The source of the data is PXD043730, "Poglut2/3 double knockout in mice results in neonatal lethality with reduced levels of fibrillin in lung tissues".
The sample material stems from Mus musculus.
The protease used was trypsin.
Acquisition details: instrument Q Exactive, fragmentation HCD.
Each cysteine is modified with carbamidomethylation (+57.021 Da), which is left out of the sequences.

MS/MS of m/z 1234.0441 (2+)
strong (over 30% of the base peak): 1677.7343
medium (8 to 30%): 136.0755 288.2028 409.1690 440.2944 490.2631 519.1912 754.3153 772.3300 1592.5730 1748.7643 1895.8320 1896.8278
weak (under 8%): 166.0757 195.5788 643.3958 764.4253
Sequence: GSYTYFAPSNEAW[Dioxidation]ENLDSDIR, probability 35%; else other, probability 65%
Peak labels: {"y2 +IR": 288.2028, "y4 +SD": 490.2631, "y14": 1677.7343, "y15 +A": 1748.7643, "y16 +F": 1895.8320, "b4": 409.1690, "b7-H2O": 772.3300, "immonium Y": 136.0755, "y16 M+1": 1896.8278}